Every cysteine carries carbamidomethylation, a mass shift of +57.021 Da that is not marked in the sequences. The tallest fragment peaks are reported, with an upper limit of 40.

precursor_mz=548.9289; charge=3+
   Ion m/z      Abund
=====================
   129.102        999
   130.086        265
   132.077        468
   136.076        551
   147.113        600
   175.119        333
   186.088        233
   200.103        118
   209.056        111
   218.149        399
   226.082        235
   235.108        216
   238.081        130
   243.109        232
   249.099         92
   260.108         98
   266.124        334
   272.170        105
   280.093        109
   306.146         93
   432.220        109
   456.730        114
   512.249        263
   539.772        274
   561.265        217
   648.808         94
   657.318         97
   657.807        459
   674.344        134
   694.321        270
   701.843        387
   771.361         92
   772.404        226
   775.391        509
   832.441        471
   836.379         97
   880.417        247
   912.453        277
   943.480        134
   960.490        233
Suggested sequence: NQAQYQHTLEQER (0.99)
Modifications: none
Theoretical neutral mass: 1643.7652 Da
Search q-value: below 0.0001
Precursor neutral mass: 1643.765 Da
Residues whose order the peaks leave open: N1-Q2, A3-Q6, Q11-E12
Peak annotations:
136.076  imm. Y
175.119  y1
226.082  b2-17
243.109  b2
432.220  y3
456.730  y7^2
512.249  y8-17^2
561.265  y4
657.318  y5-17
657.807  y10-17^2
674.344  y5
701.843  y11^2
775.391  y6
912.453  y7

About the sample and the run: This one is from Nasonia vitripennis. Enzyme: trypsin. Instrument = Q Exactive HF.